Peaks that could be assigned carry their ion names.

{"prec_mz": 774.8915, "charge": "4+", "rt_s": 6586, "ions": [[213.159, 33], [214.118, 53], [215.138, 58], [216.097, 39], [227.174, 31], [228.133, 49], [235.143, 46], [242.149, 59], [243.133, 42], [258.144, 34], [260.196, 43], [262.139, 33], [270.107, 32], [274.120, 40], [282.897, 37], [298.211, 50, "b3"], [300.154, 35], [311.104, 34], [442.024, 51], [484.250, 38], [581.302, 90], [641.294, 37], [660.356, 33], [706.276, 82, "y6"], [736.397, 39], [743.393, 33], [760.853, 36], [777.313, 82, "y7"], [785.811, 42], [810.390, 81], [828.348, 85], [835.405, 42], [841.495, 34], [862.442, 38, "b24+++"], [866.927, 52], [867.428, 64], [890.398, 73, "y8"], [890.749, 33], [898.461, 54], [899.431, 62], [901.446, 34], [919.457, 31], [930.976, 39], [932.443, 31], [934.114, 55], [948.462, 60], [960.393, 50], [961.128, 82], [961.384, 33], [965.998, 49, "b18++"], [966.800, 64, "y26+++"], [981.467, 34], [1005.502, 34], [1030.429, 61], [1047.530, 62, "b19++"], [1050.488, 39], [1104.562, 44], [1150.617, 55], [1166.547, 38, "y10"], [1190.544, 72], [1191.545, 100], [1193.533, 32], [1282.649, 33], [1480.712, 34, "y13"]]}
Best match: VVVLESRPTDNPTAHSNLYILAGHENSY
ID confidence: 0.90
Mods: none; Calculated monoisotopic mass: 3095.5312 Da; Intensity explained: 19%; Backbone bonds with an ion: 9 of 27; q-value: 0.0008; Protein match: Mitogen-activated protein kinase kinase kinase kinase (MAP4K3, A0A671WZI9); Protein's organism: Sparus aurata; Stretches of unproven order: L4-H15, S16-L18, G23-H24, E25-Y28

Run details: The sample under study is from Sparus aurata. Sample conditions: material: skin mucus; treatment: hypoxia. Cleaved with trypsin. Acquisition instrument: Q Exactive.